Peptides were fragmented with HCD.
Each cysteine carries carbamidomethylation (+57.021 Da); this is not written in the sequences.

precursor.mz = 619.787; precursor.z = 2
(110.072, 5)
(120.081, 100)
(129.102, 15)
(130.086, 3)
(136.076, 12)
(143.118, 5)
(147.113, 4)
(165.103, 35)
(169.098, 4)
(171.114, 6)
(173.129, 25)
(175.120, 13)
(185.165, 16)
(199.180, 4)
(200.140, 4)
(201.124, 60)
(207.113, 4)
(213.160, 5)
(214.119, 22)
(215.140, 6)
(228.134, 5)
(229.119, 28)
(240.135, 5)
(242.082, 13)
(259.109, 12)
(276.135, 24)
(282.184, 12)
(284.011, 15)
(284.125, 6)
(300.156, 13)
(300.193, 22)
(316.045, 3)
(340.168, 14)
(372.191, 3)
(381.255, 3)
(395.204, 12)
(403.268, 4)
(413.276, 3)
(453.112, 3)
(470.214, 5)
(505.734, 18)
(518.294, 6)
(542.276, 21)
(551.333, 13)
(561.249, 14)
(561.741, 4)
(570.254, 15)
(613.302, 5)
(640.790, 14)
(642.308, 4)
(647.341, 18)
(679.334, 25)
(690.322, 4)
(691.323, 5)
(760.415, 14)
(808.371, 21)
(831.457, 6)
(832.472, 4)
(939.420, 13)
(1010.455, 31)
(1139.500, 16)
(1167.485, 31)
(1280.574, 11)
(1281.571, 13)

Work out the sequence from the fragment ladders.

Precursor m/z = 619.787, charge = 2+, neutral mass = 1237.559 Da.

In the y series, reading runs from the C-terminus and begins at water plus a proton (19.018):
y1 175.120: +156.102 = R
y3 395.204: +220.084 = a gap that could be G + Y
y4 542.276: +147.072 = F
y5 679.334: +137.058 = H
y6 808.371: +129.037 = E
y7 939.420: +131.049 = M
y8 1010.455: +71.035 = A
y9 1139.500: +129.045 = E
Mass difference, last y ion to MH+: 99.07 = V

b-ion ladder, read starting at the N-terminus, from a single proton (1.007):
b2 229.119: +228.112 = a gap that could be D + L/I, or E + V, or M + P
b3 300.156: +71.037 = A

Together the steps give VEAMEHF{220.084}R, with each open stretch written as its mass.

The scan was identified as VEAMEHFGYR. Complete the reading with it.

- GY: calculated 220.085, observed 220.084
The peptide's calculated mass is 1237.555 Da.

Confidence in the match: 0.99
Assignments:
H immonium: 110.07
F immonium: 120.08
Y immonium: 136.08
y1: 175.12
a2: 201.12
b2: 229.12
b3: 300.16
y5²⁺: 340.17
y3: 395.20
y7²⁺: 470.21
y8²⁺: 505.73
y4: 542.28
y9-H2O²⁺: 561.25
y9-NH3²⁺: 561.74
y9²⁺: 570.25
y5: 679.33
y6: 808.37
y7: 939.42
y8: 1010.46
y9: 1139.50